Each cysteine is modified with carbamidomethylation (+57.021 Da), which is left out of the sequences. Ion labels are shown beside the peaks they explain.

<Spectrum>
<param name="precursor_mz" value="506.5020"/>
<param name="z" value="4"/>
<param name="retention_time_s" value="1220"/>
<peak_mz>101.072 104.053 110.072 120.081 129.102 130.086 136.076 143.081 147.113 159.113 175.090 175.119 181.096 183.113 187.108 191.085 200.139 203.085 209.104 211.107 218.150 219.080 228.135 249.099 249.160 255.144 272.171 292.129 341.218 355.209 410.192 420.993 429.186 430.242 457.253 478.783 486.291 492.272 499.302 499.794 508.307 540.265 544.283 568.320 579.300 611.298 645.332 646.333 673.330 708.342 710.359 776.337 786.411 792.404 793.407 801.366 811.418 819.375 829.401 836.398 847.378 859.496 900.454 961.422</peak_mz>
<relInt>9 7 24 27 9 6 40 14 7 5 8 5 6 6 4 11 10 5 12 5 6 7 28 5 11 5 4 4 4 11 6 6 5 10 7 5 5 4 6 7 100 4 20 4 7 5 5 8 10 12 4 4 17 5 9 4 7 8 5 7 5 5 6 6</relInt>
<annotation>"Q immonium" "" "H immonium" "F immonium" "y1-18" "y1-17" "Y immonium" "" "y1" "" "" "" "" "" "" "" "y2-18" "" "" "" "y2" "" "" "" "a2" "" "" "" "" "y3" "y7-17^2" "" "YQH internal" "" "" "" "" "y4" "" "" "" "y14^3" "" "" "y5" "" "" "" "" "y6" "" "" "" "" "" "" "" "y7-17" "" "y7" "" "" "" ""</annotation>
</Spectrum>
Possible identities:
1. IYQHAEFANLQESHHAK, probability 0.99
Precursor error: +4.0 ppm
Protein match: Dynein-1-beta heavy chain, flagellar inner arm I1 complex (DHC10, Q9MBF8)
Location: 811-827
Taxon: Chlamydomonas reinhardtii
Residues the ladder does not order: I1-Q3, H4-L10

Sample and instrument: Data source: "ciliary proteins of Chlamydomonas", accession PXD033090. The material is from Chlamydomonas reinhardtii. Sample details: strain: 21gr (CC-1690, mt+); genotype: wild type; material: cilia. The digesting enzyme was trypsin. Note that the data were acquired on Q Exactive HF with HCD fragmentation.